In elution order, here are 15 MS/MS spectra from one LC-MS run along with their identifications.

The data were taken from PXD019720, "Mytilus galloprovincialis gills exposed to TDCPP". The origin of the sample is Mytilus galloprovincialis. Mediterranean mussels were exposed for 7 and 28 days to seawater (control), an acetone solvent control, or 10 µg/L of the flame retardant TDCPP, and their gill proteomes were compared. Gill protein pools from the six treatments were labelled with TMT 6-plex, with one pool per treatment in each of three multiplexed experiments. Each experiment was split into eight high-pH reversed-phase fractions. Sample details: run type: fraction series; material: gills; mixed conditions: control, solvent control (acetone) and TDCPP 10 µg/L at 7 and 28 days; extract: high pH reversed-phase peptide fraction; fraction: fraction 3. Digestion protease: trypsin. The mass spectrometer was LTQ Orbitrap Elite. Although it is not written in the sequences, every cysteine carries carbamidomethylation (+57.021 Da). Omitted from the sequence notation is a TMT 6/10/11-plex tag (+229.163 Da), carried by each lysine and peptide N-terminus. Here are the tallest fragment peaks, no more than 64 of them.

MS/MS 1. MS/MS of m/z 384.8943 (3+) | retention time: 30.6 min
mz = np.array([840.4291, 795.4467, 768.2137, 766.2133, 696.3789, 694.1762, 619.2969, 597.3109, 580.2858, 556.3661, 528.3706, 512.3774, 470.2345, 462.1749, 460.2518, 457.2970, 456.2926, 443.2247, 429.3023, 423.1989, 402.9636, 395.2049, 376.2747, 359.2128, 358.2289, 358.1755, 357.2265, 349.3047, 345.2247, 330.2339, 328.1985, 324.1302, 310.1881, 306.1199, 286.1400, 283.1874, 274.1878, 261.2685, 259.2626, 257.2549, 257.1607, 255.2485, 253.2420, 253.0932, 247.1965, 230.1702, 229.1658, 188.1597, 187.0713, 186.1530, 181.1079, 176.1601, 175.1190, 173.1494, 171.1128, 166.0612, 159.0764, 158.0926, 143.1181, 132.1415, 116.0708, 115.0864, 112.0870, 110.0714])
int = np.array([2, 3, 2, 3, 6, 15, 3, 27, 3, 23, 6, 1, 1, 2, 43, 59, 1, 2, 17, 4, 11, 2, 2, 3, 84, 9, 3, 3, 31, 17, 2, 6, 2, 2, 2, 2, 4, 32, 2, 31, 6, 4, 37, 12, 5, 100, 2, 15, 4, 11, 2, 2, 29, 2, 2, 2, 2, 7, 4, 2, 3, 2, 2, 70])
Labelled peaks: y1 at 175.12, y2 at 274.19, y3 at 345.22, y4 at 460.25, y5 at 597.31, y6 at 696.38, y7 at 795.45, b1 at 358.23, b2 at 457.30, b3 at 556.37, y1-NH3 at 158.09, y2-NH3 at 257.16, y3-NH3 at 328.20, y4-NH3 at 443.22, y5-NH3 at 580.29, a1 at 330.23, a2 at 429.30, a3 at 528.37, int AV-CO at 143.12, int DA-CO at 159.08, int AV at 171.11, int DA at 187.07, int HD at 253.09, int DAV at 286.14, int HDA at 324.13, int VHDA at 423.20, immonium H at 110.07, immonium R-NH3 at 112.09, intact tag at 230.17
Peptide: QVVHDAVR
Reliability: 0.99
Error: -0.3 ppm | Intensity explained: 72% | Taxon: Mytilus galloprovincialis

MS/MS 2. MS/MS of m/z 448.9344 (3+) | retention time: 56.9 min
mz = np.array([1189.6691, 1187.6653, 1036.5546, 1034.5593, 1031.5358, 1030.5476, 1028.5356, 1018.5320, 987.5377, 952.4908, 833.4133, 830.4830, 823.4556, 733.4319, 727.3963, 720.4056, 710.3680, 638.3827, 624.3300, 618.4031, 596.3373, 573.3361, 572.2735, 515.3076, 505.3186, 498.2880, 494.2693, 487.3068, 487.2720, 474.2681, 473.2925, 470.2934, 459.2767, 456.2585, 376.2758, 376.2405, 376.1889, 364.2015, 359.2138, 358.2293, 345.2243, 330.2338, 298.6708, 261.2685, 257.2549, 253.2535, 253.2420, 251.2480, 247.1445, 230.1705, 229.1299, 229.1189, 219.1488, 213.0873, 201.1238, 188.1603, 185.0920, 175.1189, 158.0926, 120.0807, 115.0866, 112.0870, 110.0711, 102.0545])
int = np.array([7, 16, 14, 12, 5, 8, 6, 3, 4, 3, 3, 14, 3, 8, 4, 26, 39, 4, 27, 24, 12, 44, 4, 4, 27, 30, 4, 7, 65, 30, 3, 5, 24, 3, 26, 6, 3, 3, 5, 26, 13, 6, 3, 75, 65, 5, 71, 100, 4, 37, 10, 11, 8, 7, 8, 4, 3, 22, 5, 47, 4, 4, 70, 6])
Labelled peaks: y1 at 376.28, y2 at 505.32, y3 at 618.40, y4 at 733.43, y5 at 830.48, b1 at 359.21, b4 at 727.40, b4^2 at 364.20, y2-H2O at 487.31, b2-NH3 at 498.29, b4-NH3 at 710.37, b5-NH3 at 823.46, b6-NH3 at 952.49, immonium E at 102.05, immonium R-NH3 at 112.09, intact tag at 230.17
Peptide: ERPDLEK
Reliability: 0.99
Error: -0.1 ppm | Intensity explained: 21%

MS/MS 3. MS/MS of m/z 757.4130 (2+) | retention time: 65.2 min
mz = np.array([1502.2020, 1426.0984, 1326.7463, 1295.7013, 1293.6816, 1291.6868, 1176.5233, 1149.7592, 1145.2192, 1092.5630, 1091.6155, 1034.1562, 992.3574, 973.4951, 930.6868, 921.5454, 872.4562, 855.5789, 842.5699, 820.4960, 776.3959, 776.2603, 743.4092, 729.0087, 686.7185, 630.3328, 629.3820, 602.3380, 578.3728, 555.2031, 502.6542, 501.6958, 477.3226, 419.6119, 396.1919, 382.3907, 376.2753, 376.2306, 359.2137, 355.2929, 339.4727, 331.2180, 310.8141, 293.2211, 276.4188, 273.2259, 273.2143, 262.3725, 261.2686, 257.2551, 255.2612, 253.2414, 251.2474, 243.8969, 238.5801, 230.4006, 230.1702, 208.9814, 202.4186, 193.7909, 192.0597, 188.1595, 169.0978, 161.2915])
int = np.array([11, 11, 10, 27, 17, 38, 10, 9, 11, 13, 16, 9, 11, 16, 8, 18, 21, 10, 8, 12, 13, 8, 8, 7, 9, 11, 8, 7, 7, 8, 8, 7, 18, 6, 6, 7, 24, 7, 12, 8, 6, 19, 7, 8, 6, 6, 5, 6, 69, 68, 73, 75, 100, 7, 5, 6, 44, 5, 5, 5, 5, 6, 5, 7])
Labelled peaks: y1 at 376.28, y2 at 477.32, y3 at 578.37, y5 at 820.50, y6 at 921.55, b1 at 359.21, y8-CH4SO at 1091.62, b4-CH4SO at 630.33, b5-CH4SO at 743.41, b6-CH4SO at 872.46, a1 at 331.22, intact tag at 230.17
Peptide: EM(+15.99)STIETTK
Reliability: 0.90
Error: +0.2 ppm | Intensity explained: 20% | Taxon: Mytilus galloprovincialis

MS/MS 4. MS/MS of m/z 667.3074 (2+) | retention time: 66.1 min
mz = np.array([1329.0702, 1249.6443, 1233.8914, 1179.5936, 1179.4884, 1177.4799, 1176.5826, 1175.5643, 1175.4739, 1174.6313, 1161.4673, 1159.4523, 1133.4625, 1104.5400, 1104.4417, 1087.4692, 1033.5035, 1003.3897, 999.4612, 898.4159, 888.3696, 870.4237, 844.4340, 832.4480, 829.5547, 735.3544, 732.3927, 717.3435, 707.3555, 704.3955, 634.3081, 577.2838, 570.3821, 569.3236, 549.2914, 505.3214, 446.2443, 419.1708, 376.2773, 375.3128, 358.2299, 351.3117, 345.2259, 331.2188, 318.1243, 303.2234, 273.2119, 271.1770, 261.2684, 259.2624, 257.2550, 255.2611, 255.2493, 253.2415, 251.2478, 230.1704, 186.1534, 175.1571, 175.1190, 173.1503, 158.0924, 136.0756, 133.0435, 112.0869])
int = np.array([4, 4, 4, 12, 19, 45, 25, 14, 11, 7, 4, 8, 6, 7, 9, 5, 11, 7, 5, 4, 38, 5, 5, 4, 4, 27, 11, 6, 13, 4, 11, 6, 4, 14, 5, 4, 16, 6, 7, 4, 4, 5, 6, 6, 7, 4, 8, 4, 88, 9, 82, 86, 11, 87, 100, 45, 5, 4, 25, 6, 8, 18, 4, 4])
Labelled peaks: y1 at 175.12, y7 at 888.37, y8 at 1003.39, b1 at 331.22, b2 at 446.24, b3 at 577.28, b4 at 634.31, b5 at 735.35, b6 at 898.42, b7 at 999.46, y1-NH3 at 158.09, y2-NH3 at 318.12, y3-NH3 at 419.17, b5-H2O at 717.34, a1 at 303.22, a3 at 549.29, a5 at 707.36, a6 at 870.42, immonium R-NH3 at 112.09, immonium C(cam) at 133.04, immonium Y at 136.08, intact tag at 230.17
Peptide: TDMGTYTCR
Reliability: 0.99
Error: -0.2 ppm | Intensity explained: 26% | Taxon: Mytilus galloprovincialis

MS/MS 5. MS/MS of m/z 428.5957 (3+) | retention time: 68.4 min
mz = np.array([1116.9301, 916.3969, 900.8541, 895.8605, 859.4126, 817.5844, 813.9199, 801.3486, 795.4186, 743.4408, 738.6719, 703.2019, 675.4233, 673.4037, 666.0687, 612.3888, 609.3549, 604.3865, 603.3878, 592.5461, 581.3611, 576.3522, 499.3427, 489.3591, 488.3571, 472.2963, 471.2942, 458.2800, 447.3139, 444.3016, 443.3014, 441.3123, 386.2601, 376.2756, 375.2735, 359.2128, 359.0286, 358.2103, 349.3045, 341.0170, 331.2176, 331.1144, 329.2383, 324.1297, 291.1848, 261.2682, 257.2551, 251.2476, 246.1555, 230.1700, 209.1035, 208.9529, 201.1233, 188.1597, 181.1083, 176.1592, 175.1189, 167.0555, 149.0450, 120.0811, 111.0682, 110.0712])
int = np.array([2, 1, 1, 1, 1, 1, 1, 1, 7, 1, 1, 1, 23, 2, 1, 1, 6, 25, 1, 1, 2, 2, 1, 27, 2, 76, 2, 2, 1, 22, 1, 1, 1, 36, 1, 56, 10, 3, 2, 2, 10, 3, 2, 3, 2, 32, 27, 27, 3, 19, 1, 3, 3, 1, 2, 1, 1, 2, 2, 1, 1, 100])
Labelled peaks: y1 at 376.28, y2 at 489.36, y3 at 604.39, y4 at 675.42, b1 at 359.21, b2 at 472.30, b3 at 609.35, b5 at 795.42, a1 at 331.22, a2 at 444.30, a3 at 581.36, int HA-CO at 181.11, int HA at 209.10, int HAD at 324.13, immonium H at 110.07, intact tag at 230.17
Peptide: EIHADIK
Reliability: 0.99
Error: +0.1 ppm | Intensity explained: 72% | Taxon: Mytilus galloprovincialis

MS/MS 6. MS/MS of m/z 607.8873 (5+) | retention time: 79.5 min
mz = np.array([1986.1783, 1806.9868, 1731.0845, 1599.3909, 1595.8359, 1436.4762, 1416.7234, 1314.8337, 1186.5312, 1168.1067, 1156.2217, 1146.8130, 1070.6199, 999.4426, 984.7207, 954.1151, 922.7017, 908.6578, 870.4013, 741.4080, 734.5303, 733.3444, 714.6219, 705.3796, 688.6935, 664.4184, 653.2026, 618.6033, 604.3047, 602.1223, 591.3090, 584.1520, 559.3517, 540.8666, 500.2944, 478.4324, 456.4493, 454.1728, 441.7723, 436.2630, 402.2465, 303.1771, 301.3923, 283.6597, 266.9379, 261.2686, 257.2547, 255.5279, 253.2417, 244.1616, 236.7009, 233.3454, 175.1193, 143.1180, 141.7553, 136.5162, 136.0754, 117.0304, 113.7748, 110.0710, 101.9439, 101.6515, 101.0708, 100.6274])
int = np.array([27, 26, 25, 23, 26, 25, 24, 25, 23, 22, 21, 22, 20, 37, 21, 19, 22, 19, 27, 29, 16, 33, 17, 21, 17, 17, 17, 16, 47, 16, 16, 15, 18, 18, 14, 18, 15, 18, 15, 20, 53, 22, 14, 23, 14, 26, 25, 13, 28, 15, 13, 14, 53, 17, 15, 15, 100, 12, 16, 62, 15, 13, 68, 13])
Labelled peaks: y1 at 175.12, y2 at 303.18, y3 at 402.25, y5 at 604.30, y6 at 733.34, y7 at 870.40, y8 at 999.44, b6^2 at 436.26, b7^2 at 500.29, b8 at 1070.62, b5-NH3 at 741.41, immonium Q at 101.07, immonium H at 110.07, immonium Y at 136.08
Peptide: SRLDGLQAQYDDECREHESDVQR
Reliability: 0.90
Error: -0.0 ppm | Intensity explained: 38% | Taxon: Mytilus galloprovincialis

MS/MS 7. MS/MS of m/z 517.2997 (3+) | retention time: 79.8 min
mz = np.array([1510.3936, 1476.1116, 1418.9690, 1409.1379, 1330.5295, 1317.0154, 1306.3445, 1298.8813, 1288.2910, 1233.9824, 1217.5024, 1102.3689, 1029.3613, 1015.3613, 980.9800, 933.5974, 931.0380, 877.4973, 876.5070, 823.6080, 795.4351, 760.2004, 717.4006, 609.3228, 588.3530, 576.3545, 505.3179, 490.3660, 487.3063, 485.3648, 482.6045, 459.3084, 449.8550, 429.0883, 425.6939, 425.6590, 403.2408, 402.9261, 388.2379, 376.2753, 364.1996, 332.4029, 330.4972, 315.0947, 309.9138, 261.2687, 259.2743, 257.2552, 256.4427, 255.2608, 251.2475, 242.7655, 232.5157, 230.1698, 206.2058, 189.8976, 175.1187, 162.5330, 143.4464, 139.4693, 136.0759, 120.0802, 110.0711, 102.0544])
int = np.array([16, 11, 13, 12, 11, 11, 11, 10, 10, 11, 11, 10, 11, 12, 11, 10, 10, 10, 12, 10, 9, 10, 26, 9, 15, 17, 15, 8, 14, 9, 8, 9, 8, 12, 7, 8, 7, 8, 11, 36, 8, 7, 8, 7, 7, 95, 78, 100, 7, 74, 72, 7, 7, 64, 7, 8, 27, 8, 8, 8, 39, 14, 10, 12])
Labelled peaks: y1 at 376.28, y2 at 505.32, y3 at 576.35, b2 at 388.24, b3 at 487.31, b4 at 588.35, b5 at 717.40, a3 at 459.31, immonium E at 102.05, intact tag at 230.17
Peptide: GTVTEVSAAEK
Reliability: 0.90
Error: +0.5 ppm | Intensity explained: 19%

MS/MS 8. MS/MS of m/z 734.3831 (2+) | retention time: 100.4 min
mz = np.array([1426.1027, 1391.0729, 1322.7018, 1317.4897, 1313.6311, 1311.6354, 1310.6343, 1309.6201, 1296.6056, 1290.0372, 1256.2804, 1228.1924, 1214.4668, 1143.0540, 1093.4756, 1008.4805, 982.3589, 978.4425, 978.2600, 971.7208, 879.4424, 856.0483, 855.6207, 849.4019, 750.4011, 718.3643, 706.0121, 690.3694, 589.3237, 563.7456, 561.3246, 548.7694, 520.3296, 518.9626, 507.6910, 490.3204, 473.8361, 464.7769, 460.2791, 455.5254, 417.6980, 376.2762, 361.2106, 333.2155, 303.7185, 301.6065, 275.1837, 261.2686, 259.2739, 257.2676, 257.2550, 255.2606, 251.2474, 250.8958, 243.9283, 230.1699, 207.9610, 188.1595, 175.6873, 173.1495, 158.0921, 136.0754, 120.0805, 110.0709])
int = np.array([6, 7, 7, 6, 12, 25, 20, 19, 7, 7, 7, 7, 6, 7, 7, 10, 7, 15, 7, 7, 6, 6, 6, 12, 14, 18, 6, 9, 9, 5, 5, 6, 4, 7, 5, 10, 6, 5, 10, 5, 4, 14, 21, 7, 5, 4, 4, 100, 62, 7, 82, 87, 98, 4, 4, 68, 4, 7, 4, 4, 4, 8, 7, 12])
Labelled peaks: y1 at 376.28, y2 at 490.32, y4 at 750.40, y5 at 879.44, y6 at 1008.48, b1 at 361.21, b2 at 460.28, b3 at 589.32, b4 at 718.36, b5 at 849.40, b6 at 978.44, a1 at 333.22, a3 at 561.32, a4 at 690.37, intact tag at 230.17
Peptide: MVEEMENK
Reliability: 0.99
Error: +0.1 ppm | Intensity explained: 23% | Taxon: Mytilus galloprovincialis

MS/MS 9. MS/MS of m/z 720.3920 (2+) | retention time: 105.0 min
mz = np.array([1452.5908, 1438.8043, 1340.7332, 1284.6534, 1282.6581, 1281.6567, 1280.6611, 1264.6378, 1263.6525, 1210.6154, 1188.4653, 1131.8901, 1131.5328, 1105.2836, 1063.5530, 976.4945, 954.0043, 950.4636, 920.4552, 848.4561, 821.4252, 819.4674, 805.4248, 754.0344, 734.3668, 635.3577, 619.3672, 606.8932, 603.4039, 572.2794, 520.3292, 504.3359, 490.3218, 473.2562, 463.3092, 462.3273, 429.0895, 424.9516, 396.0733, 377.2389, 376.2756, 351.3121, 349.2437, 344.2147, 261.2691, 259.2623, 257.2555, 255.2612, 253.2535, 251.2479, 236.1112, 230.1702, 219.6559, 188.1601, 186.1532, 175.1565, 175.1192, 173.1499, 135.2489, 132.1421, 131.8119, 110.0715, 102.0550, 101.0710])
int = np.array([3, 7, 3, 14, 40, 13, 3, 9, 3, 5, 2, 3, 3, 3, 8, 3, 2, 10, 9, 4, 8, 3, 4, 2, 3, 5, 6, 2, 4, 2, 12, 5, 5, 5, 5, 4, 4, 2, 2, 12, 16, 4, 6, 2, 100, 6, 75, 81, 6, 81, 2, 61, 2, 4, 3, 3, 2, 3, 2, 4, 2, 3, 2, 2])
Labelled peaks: y1 at 376.28, y2 at 463.31, y3 at 520.33, y4 at 635.36, y6 at 821.43, y7 at 950.46, y8 at 1063.55, b1 at 377.24, b2 at 490.32, b3 at 619.37, b5 at 805.42, b6 at 920.46, a1 at 349.24, a2 at 462.33, immonium E at 102.06, intact tag at 230.17
Peptide: FLEGEDGSK
Reliability: 0.99
Error: -1.0 ppm | Intensity explained: 24% | Taxon: Mytilus galloprovincialis

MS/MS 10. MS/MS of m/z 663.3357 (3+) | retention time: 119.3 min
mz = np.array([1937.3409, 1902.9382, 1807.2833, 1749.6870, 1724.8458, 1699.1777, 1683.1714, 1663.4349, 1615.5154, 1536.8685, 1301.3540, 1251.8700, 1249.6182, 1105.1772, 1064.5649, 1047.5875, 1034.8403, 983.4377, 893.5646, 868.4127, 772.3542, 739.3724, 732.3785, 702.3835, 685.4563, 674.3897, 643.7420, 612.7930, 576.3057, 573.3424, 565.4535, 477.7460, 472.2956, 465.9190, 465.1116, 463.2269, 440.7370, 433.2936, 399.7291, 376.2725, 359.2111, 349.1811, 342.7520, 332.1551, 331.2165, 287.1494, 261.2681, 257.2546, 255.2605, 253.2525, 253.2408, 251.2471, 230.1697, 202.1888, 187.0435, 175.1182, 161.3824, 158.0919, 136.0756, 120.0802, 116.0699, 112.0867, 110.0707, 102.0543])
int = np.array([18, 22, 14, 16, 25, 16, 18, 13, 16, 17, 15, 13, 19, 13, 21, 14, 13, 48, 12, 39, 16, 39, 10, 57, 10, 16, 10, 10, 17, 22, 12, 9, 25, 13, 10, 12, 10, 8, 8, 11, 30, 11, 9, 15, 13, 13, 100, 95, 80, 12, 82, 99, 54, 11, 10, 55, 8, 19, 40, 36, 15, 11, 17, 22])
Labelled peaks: y1 at 175.12, y3 at 349.18, y4 at 463.23, y5 at 576.31, y6 at 739.37, y7 at 868.41, y8 at 983.44, b1 at 359.21, b2 at 472.30, b3 at 573.34, b4 at 702.38, b8 at 1249.62, y1-NH3 at 158.09, y3-NH3 at 332.16, a1 at 331.22, a4 at 674.39, immonium E at 102.05, immonium R-NH3 at 112.09, immonium F at 120.08, immonium Y at 136.08, intact tag at 230.17
Peptide: ELTEFRDEYLNSSR
Reliability: 0.99
Error: +0.1 ppm | Intensity explained: 38%

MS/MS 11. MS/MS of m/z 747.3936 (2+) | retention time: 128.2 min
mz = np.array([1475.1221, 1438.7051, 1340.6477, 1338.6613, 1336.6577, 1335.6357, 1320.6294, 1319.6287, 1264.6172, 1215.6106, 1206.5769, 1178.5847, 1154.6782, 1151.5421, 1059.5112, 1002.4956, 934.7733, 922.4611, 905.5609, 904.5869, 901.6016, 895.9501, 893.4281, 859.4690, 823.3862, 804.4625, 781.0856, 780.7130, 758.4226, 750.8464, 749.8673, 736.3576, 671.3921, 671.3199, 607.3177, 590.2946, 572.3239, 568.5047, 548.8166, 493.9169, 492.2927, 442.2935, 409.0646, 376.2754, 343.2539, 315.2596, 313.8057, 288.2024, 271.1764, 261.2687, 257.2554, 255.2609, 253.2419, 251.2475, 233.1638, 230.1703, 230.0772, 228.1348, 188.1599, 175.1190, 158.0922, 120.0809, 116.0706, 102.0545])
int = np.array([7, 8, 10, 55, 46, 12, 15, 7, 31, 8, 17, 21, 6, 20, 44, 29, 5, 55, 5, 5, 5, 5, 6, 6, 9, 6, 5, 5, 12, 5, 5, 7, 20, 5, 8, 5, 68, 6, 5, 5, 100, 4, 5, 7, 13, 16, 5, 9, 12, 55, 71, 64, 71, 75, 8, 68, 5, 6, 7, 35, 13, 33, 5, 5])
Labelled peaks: y1 at 175.12, y2 at 288.20, y4 at 492.29, y5 at 607.32, y6 at 736.36, y7 at 823.39, y8 at 922.46, y10 at 1151.54, b1 at 343.25, b3 at 572.32, b4 at 671.39, b5 at 758.42, b7 at 1002.50, b8 at 1059.51, b9 at 1206.58, y1-NH3 at 158.09, y2-NH3 at 271.18, y5-NH3 at 590.29, a1 at 315.26, a9 at 1178.58, int ND at 230.08, immonium E at 102.05, immonium F at 120.08, intact tag at 230.17
Peptide: LNDVSEDGFIR
Reliability: 0.99
Error: +0.1 ppm | Intensity explained: 48% | Taxon: Mytilus galloprovincialis

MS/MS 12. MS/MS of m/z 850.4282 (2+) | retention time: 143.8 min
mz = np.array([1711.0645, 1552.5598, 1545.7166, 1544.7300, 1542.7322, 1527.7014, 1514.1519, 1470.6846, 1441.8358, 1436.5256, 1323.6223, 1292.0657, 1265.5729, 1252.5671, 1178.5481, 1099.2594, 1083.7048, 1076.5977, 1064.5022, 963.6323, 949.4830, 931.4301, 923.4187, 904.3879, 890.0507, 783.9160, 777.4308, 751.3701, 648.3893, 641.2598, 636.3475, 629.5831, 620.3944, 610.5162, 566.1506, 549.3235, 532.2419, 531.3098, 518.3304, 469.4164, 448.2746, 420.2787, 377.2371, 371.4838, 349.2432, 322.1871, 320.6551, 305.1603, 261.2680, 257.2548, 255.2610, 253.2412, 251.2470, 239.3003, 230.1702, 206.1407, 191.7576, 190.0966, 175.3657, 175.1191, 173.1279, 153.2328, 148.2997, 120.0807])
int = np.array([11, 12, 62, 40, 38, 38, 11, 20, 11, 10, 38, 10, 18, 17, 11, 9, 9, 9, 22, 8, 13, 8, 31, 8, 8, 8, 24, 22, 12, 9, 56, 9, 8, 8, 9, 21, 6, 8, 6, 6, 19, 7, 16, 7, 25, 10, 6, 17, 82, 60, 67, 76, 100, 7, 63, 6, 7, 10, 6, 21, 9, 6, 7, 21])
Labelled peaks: y1 at 175.12, y2 at 322.19, y5 at 636.35, y6 at 751.37, y8 at 923.42, y11 at 1252.57, y12 at 1323.62, b1 at 377.24, b2 at 448.27, b3 at 549.32, b4 at 648.39, b5 at 777.43, b7 at 949.48, b8 at 1064.50, b9 at 1178.55, b10 at 1265.57, y2-NH3 at 305.16, b3-H2O at 531.31, a1 at 349.24, a2 at 420.28, a4 at 620.39, immonium F at 120.08, intact tag at 230.17
Peptide: FATVEGDDNSIFR
Reliability: 0.99
Error: +0.1 ppm | Intensity explained: 37%

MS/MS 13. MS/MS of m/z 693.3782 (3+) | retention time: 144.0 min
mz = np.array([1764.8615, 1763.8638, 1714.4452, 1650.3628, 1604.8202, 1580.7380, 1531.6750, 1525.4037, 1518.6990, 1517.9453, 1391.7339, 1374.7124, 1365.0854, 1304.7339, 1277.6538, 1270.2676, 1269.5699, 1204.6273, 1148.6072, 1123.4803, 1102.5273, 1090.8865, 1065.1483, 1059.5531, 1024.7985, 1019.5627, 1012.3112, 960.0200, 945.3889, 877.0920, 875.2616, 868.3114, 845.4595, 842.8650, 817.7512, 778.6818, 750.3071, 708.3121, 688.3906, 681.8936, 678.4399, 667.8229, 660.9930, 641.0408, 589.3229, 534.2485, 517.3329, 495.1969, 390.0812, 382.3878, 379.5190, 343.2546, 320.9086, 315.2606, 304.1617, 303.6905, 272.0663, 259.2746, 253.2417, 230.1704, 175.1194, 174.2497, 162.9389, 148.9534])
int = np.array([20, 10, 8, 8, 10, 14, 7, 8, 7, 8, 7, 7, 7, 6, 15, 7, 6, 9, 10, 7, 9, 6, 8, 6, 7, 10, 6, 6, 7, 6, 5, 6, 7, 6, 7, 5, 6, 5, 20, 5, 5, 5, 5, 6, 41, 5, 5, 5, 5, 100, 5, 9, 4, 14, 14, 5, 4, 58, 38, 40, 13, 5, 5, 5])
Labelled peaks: y1 at 175.12, y2 at 304.16, y4 at 534.25, y7 at 1019.56, y8 at 1148.61, y9 at 1277.65, y12 at 1604.82, b1 at 343.25, b3 at 589.32, b4 at 688.39, b7 at 1059.55, a1 at 315.26, intact tag at 230.17
Peptide: IMDVLEEGAKTEER
Reliability: 0.99
Error: -0.2 ppm | Intensity explained: 29% | Taxon: Mytilus galloprovincialis

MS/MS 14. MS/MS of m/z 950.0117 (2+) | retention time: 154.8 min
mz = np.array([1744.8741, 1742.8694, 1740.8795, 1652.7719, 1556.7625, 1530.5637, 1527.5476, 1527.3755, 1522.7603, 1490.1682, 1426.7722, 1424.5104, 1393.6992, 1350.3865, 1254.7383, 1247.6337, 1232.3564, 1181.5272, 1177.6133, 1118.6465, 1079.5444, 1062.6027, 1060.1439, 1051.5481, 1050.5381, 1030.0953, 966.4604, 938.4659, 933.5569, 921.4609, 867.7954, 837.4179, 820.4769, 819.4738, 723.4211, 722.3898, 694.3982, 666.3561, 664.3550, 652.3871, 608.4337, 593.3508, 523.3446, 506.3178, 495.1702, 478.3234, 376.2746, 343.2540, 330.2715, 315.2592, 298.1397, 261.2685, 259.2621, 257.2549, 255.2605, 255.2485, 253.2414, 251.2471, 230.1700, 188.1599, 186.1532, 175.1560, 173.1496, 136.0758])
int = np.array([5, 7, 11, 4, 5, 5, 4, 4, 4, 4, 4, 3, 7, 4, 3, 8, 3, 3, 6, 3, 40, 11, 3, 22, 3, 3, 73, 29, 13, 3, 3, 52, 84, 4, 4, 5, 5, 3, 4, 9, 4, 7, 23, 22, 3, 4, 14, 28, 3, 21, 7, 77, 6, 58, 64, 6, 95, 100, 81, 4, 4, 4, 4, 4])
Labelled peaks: y1 at 376.27, y2 at 523.34, y3 at 652.39, y4 at 723.42, y5 at 820.48, y6 at 933.56, y7 at 1062.60, y10 at 1393.70, y11 at 1556.76, b1 at 343.25, b2 at 506.32, b3 at 593.35, b4 at 722.39, b5 at 837.42, b6 at 966.46, b7 at 1079.54, b9 at 1247.63, a1 at 315.26, a2 at 478.32, a4 at 694.40, a6 at 938.47, a7 at 1051.55, int PAE at 298.14, int YSED at 495.17, immonium Y at 136.08, intact tag at 230.17
Peptide: LYSEDELPAEFK
Reliability: 0.99
Error: +0.5 ppm | Intensity explained: 52% | Taxon: Mytilus galloprovincialis

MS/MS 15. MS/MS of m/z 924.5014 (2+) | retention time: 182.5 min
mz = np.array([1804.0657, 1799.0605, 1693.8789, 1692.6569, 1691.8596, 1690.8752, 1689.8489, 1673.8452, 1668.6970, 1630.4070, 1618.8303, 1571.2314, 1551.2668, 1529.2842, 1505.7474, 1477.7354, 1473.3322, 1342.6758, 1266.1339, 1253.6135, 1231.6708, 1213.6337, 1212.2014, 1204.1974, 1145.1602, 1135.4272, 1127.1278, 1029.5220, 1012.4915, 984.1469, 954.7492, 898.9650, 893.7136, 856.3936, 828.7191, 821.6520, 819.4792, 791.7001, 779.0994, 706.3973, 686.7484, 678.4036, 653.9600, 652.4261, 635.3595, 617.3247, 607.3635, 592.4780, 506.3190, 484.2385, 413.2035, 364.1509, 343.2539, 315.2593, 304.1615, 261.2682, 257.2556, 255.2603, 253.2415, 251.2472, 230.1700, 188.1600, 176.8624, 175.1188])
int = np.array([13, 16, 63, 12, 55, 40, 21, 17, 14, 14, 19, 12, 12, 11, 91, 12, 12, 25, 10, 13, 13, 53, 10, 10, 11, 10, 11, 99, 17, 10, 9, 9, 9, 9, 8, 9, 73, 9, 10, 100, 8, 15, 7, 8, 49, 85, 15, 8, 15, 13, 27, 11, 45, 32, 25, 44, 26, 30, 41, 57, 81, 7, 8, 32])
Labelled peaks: y1 at 175.12, y2 at 304.16, y5 at 617.32, y9 at 1029.52, y11 at 1213.63, y12 at 1342.68, y13 at 1505.75, b1 at 343.25, b2 at 506.32, b3 at 635.36, b4 at 706.40, b5 at 819.48, b9 at 1231.67, y9-NH3 at 1012.49, a1 at 315.26, a3 at 607.36, a4 at 678.40, int YEA at 364.15, int PSLD at 413.20, int PSLDA at 484.24, intact tag at 230.17
Peptide: IYEAIPSLDALEER
Reliability: 0.99
Error: +0.2 ppm | Intensity explained: 55% | Taxon: Mytilus galloprovincialis